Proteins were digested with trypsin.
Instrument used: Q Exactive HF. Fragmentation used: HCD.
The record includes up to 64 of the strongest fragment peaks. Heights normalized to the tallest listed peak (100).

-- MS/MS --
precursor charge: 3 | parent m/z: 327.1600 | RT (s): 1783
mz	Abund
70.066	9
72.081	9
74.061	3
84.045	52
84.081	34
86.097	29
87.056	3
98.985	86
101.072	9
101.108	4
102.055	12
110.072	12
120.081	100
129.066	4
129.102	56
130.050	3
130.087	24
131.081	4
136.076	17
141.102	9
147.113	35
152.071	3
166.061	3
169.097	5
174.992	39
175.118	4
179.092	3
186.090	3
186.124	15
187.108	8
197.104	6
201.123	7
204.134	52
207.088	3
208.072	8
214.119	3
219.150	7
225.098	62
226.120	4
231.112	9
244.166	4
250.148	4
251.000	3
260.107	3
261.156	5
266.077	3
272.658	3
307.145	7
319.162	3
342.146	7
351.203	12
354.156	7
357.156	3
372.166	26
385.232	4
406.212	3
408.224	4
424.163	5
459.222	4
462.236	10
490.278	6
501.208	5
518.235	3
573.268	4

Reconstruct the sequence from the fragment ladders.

Neutral mass 978.458 Da (precursor m/z 327.1600, 3+).

In the y series, reading runs from the C-terminus and begins at water plus a proton (19.018):
y1 147.113: +128.095 = K
y2 204.134: +57.021 = G
y3 351.203: +147.069 = F
What is left from the last y ion to MH+: 628.26 = a gap (residues unknown)

From a start of one proton (1.007), the b ions read from the N-terminal end:
b2 225.098: +224.091 = possibly H + S (order not shown)
b3 372.166: +147.068 = F
b4 501.208: +129.042 = E

Between the cleavages of b 501.208 and y 351.203, by the precursor mass: 128.06 = Q

Putting the steps together: <gap 224.091>FEQFGK. This is not a full sequence.

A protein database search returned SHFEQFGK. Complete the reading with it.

- SH: calculated 224.091, observed 224.091
Its calculated mass is 978.456 Da, and the precursor gives 978.458.

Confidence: 99%
Interpreted peaks:
mz,ion
74.06,y1^2
84.05,E-18 immonium
84.08,K-17 immonium
101.07,Q immonium
101.11,K immonium
102.06,E immonium
110.07,H immonium
120.08,F immonium
129.10,y1-18
130.09,y1-17
147.11,y1
186.12,y2-18
187.11,y2-17
197.10,a2
204.13,y2
207.09,b2-18
225.10,b2
351.20,y3
354.16,b3-18
372.17,b3
462.24,y4-17
501.21,b4